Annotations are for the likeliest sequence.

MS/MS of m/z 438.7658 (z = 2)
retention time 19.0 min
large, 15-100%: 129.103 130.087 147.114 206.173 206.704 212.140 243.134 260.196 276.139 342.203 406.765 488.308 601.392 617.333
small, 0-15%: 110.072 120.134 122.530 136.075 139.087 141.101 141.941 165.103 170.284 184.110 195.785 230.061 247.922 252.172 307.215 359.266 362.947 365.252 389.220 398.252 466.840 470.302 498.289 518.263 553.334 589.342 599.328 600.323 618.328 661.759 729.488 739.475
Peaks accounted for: y1 at 147.114; y2 at 260.196; y3 at 359.266; y4 at 488.308; y5 at 601.392; y6 at 729.488; y6 2+ at 365.252; b2 at 276.139; b3 at 389.220; b4 at 518.263; b5 at 617.333; y1-H2O at 129.103; y1-NH3 at 130.087; y4-H2O at 470.302; b2-CH4SO at 212.140; b5-CH4SO at 553.334; b5-H2O at 599.328; a5 at 589.342; precursor-CH4SO 2+ at 406.765; int IE at 243.134; int IEV at 342.203
Candidates:
1. M[Oxidation]KIEVIK - secure, 99%
Chemical formula: C39H73N9O11S; Calculated mass: 875.5150 Da; Precursor mass error: +2.3 ppm; Protein match: DNA-directed RNA polymerase subunit Rpo11 (rpo11, Q8U4N1); Species: Pyrococcus furiosus; Observed mass: 875.517 Da; Order not shown by the fragments: none

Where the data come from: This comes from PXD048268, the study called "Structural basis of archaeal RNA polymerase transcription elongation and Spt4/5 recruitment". The analysed material came from Pyrococcus furiosus. Structure-function study of archaeal RNA polymerase and Spt4/5 in Pyrococcus furiosus. Affinity purification-mass spectrometry compared His-tagged RNA polymerase (rpoD-tagged strain) pulldowns with a His-tag-only control strain to identify interacting proteins, four replicates each. Experimental condition: material: His-tag affinity eluate from cell lysate; genotype: His-tagged rpoD (RNA polymerase subunit D); treatment: pulldown bait: His-tagged RNA polymerase; time: 12 hours growth; medium: half-strength SME with yeast extract, peptone, pyruvate; setting: 95 °C, anaerobic. Proteolytic enzyme: trypsin. The data come from Q Exactive HF.